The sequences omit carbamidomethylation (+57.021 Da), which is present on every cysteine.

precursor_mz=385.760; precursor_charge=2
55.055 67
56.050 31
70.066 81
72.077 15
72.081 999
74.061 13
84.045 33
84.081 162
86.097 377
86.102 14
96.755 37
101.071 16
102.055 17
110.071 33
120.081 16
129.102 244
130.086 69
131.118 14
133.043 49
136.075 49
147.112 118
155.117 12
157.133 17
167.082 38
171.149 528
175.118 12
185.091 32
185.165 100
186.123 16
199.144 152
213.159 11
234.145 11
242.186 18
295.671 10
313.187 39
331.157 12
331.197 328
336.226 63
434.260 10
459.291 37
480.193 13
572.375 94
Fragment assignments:
y(1) 147.11
y(2) 234.15
y(3) 331.20
y(4) 459.29
y(5) 572.38
y(6)^2 336.23
b(2) 199.14
y(1)-18 129.10
y(1)-17 130.09
y(3)-18 313.19
a(2) 171.15
int(PS-18) 167.08
int(PS) 185.09
int(VL-28) 185.17
int(VL) 213.16
int(LK) 242.19
immonium P 70.07
immonium V 72.08
immonium K-17 84.08
immonium L/I 86.10
Leading candidate: VVLKPSK (confidence 99%)
PTMs: none
Explained intensity: 87%
Backbone bonds with an ion: 6 of 6
Observed mass: 769.505 Da
Order taken from the database: none

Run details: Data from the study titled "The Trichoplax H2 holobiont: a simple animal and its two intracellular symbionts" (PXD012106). The sample originates from Trichoplax sp. H2. Digestion of the proteins employed trypsin. Run on Q Exactive, fragmented with HCD.